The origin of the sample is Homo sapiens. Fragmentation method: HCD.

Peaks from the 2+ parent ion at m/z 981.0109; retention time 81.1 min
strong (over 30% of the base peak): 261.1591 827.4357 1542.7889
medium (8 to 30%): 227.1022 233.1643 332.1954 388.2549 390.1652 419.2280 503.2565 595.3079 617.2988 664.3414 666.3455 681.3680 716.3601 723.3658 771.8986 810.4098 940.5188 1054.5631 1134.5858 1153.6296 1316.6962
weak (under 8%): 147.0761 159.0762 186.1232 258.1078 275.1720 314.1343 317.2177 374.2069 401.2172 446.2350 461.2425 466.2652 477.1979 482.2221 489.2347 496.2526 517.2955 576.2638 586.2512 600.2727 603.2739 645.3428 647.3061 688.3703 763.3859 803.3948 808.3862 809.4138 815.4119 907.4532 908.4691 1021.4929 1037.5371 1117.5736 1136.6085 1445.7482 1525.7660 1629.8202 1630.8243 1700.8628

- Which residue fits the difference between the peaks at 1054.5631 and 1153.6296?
  Difference 99.0665, in line with valine (V) (residue mass 99.0684).

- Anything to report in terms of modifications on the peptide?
  Nope.

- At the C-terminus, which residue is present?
  Glutamine, Q.

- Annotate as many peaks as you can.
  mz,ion
147.0761,y1 +Q
275.1720,y2 +K
446.2350,y4 +NG
503.2565,y5 +G
617.2988,y6 +N
827.4357,y8 +PI
940.5188,y9 +L
1054.5631,y10 +N
1153.6296,y11 +V
1316.6962,y12 +Y
1445.7482,y13 +E
723.3658,y13++
1542.7889,y14 +P
771.8986,y14++
815.4119,y15++ +S
1700.8628,y16 +A
261.1591,b2 +FL
332.1954,b3 +A
419.2280,b4 +S
808.3862,b7 +PEY
907.4532,b8 +V
1021.4929,b9 +N
1134.5858,b10 +L
1629.8202,b15
600.2727,y6-NH3
810.4098,y8-NH3
1037.5371,y10-NH3
1136.6085,y11-NH3
1525.7660,y14-NH3
763.3859,y14-NH3++
401.2172,b4-H2O
233.1643,a2
159.0762,AS internal
186.1232,GK internal
227.1022,PE internal
314.1343,SPE internal
390.1652,PEY internal
477.1979,SPEY internal
489.2347,PEYV internal
496.2526,PINGN internal
603.2739,PEYVN internal
716.3601,PEYVNL internal
1630.8243,b15 iso1

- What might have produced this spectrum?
  FLASPEYVNLPINGNGKQ
Match probability: 99%
Also possible: none

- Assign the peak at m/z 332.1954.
  Peak m/z 332.1954 -> b3: the first 3 residues (FLA), charge 1+.

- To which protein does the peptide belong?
  Glutathione S-transferase P (GSTP1, P09211), residues 193 to 210.

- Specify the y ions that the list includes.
  y1, y2, y4, y5, y6, y8, y9, y10, y11, y12, y13, y14, y15 and y16.

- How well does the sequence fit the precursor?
  The mass error is +0.9 ppm, as the calculated m/z is 981.0100.